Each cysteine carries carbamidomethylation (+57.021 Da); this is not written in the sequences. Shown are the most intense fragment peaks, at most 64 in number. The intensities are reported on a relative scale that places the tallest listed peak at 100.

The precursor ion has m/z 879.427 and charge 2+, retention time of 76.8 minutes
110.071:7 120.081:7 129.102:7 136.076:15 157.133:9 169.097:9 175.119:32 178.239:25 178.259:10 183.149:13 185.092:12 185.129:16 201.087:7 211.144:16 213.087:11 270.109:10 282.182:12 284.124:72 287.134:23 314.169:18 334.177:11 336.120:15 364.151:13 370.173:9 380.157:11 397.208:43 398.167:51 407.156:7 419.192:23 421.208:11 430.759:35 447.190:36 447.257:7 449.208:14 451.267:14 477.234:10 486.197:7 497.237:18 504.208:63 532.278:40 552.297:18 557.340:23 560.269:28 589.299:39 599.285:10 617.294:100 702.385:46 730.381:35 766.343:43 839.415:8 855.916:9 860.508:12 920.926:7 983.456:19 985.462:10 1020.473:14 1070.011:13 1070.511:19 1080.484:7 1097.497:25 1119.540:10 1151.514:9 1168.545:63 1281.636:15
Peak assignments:
136.08	immonium Y
157.13	a2
175.12	y1
185.13	b2
314.17	b3
451.27	y3
477.23	b4
839.42	y7
983.46	y9
1080.48	y10-NH3
1097.50	y10
1151.51	y11-NH3
1168.55	y11
1281.64	y12
Proposed peptides:
1) IAEYIANGSMAADYIR - fairly confident
Formula: C77H120N20O25S; Theoretical neutral mass: 1756.8454 Da; Bonds covered: 9 of 15; Protein: Pyruvate ferredoxin oxidoreductase, alpha subunit (Moth_1922, Q2RH67); Location: 38-53; Taxon: Moorella thermoacetica

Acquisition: In terms of species, the sample is from Moorella thermoacetica ATCC 39073. The sample: strain: ATCC 39073. Protein digestion was performed with trypsin. Instrument: Orbitrap Fusion Lumos (fragmentation by HCD).